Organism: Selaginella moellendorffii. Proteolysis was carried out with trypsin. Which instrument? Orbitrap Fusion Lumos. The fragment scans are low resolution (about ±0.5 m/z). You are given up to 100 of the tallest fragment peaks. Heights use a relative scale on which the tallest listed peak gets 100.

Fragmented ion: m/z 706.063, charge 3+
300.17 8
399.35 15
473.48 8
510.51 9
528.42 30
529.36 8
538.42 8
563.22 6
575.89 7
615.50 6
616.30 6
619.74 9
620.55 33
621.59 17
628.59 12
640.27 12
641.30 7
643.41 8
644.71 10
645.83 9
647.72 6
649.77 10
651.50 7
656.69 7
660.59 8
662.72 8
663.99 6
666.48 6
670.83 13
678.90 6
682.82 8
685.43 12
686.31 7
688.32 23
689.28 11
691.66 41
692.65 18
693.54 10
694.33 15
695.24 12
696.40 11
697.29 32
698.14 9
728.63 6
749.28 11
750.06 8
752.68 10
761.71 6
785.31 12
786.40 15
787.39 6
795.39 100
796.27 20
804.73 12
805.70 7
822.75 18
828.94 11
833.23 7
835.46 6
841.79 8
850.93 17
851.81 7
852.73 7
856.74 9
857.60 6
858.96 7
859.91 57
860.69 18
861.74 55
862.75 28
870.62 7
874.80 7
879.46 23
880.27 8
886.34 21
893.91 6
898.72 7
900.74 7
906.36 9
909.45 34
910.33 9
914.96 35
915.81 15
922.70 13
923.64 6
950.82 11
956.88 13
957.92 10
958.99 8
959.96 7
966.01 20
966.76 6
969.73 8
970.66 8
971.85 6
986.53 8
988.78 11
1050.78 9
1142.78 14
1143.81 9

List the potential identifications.
1) SVLVEPTSGNTGIGLAFIAAAK - 99%

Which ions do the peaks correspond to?
473.48 y5, 620.55 y6, 691.66 y7, 804.73 y8, 861.74 y9, 795.39 y17(2+), 859.91 y18(2+), 909.45 y19(2+), 966.01 y20(2+), 300.17 b3, 399.35 b4, 528.42 b5, 870.62 b9, 1142.78 b12, 628.59 b13(2+), 749.28 b16(2+), 822.75 b17(2+), 879.46 b18(2+), 914.96 b19(2+), 510.51 b5-H2O, 529.36 b5 13C, 621.59 y6 13C, 692.65 y7 13C, 805.70 y8 13C, 862.75 y9 13C, 1143.81 b12 13C

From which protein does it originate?
Cysteine synthase (SELMODRAFT_232271, D8RT31), residues 51 to 72 (shared; other genes: 2).

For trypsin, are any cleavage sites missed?
No, none.